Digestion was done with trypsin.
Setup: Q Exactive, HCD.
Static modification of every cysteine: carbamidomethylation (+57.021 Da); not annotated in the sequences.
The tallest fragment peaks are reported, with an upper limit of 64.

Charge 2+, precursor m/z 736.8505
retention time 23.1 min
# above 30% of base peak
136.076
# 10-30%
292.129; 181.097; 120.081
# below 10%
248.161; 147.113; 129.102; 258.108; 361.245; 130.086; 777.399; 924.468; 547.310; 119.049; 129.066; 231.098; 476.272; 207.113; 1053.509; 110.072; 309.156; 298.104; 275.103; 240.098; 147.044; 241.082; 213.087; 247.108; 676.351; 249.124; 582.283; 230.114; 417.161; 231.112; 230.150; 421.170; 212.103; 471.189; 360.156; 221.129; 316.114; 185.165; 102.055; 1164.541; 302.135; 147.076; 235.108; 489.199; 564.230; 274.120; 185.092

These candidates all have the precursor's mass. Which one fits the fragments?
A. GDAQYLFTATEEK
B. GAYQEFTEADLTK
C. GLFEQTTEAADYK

B.

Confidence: confident, 99%
Assigned peaks:
ion	m/z
y1	147.113
y2	248.161
y3	361.245
y4	476.272
y5	547.310
y6	676.351
y7	777.399
y8	924.468
y9	1053.509
b2	129.066
b3	292.129
y1-H2O	129.102
y1-NH3	130.086
y2-H2O	230.150
y10-NH3	1164.541
y10-H2O²⁺	582.283
b3-H2O	274.120
internal AY-CO	207.113
internal TE-H2O	213.087
internal FT-CO	221.129
internal QE-CO	230.114
internal TE	231.098
internal FT-H2O	231.112
internal AY	235.108
internal QE-H2O	240.098
internal FT	249.124
internal QE	258.108
internal EAD-H2O	298.104
internal TEA	302.135
internal EAD	316.114
internal TEAD	417.161
internal YQE	421.170
imm(E)	102.055
imm(F)	120.081
imm(Y)	136.076